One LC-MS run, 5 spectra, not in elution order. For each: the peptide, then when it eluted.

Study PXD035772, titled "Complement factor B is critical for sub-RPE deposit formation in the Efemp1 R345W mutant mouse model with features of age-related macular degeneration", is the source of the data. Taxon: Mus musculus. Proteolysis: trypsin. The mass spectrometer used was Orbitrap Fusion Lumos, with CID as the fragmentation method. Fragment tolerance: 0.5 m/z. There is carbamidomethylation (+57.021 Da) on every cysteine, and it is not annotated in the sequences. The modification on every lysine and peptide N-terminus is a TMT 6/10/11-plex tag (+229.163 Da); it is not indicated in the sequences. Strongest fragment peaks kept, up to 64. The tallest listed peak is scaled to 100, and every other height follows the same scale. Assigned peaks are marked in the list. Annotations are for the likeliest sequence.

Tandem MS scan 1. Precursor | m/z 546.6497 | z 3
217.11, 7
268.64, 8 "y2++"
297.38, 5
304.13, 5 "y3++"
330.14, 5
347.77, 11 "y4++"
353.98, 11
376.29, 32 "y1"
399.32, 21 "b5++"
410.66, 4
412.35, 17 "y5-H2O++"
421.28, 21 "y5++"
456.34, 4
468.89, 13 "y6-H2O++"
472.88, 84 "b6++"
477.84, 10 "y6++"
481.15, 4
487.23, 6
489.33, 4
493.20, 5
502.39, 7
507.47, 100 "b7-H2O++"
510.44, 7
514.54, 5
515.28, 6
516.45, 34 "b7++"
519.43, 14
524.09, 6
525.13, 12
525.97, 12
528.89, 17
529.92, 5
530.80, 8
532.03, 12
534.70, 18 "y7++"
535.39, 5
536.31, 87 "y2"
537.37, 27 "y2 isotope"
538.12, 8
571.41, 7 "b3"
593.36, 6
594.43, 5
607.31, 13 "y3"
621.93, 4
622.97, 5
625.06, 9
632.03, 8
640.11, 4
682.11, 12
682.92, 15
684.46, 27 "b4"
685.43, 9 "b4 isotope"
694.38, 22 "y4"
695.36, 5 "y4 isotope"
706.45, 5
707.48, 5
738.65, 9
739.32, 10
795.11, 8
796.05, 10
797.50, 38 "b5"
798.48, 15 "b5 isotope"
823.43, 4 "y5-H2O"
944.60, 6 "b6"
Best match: EVLLLM(ox)SACK
Match confidence: 0.99
Retention time: 148.6 min

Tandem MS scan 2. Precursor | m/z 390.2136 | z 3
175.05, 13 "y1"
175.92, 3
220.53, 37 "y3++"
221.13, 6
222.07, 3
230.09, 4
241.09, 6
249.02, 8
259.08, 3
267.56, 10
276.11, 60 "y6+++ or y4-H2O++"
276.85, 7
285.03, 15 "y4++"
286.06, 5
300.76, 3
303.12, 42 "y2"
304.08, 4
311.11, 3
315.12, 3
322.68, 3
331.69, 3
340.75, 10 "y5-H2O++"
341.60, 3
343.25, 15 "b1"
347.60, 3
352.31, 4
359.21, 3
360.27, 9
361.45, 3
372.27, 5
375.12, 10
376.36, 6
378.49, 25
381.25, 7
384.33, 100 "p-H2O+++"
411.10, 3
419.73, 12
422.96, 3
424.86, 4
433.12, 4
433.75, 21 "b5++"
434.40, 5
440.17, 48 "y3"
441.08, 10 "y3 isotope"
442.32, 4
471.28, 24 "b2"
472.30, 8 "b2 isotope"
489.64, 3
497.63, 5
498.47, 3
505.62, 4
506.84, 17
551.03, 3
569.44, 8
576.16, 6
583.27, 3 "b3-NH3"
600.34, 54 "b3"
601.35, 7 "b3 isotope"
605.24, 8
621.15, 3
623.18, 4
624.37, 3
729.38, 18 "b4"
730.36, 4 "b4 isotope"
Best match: LQEEHQR
Match confidence: 0.99
Retention time: 10.2 min

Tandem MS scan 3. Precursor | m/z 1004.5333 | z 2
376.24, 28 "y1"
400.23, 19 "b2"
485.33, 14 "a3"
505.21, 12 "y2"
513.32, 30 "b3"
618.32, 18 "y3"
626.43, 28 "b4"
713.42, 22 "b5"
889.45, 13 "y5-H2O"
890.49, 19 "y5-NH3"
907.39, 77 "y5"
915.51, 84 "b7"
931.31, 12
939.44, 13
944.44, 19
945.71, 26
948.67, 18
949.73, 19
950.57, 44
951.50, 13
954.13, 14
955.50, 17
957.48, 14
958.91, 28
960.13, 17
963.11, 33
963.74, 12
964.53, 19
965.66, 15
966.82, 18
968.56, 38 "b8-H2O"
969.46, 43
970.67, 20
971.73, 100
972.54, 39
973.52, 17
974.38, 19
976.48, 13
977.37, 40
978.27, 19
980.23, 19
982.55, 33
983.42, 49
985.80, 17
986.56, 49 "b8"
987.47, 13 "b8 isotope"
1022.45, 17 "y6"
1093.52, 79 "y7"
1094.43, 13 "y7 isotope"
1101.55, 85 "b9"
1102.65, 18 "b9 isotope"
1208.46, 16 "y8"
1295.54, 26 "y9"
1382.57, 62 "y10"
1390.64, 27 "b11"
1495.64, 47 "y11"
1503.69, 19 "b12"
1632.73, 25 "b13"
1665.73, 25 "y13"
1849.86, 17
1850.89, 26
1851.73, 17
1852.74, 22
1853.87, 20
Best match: LGLLSSDADCEIEK
Match confidence: 0.99
Retention time: 167.6 min

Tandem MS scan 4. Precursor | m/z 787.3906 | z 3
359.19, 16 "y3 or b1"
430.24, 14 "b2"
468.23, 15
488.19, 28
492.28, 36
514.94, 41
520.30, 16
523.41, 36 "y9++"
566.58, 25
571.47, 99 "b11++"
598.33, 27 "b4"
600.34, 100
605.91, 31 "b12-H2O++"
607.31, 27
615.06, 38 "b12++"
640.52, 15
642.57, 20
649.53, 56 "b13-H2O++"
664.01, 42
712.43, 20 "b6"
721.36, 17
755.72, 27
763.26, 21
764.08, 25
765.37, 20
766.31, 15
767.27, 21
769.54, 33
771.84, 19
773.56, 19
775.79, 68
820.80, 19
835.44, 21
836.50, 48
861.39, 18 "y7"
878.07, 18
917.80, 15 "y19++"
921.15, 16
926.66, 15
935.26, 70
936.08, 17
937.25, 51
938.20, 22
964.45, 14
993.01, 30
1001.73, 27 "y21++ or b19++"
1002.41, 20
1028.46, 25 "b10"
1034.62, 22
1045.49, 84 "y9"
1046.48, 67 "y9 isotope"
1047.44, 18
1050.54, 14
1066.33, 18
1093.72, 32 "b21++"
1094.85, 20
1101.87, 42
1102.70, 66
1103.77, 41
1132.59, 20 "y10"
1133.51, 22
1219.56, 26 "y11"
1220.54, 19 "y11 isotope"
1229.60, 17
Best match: EAPAGGSGDGLSSPSPLEYSPR
Match confidence: 0.99
Retention time: 118.8 min

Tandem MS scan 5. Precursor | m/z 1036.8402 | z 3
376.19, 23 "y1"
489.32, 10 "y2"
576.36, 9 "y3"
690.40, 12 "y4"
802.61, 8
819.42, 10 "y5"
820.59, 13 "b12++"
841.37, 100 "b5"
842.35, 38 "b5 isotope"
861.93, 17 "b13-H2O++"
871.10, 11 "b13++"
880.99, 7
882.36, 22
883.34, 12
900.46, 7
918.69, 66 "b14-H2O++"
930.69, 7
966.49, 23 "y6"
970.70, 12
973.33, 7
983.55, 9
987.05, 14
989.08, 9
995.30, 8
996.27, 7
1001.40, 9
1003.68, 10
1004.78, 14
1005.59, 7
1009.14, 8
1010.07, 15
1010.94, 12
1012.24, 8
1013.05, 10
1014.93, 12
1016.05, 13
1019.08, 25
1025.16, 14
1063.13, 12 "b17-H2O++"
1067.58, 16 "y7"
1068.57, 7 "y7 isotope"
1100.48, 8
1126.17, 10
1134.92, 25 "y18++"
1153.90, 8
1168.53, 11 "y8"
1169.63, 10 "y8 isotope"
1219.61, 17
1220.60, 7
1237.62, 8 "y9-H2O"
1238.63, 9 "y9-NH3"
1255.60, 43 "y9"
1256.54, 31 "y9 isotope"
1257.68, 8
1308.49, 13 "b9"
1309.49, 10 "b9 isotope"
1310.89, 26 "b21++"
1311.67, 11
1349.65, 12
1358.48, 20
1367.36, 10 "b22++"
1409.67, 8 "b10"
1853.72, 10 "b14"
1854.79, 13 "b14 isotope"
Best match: DFM(ox)TTPPCITTETISTTM(ox)ENSLK
Match confidence: 0.99
Retention time: 168.1 min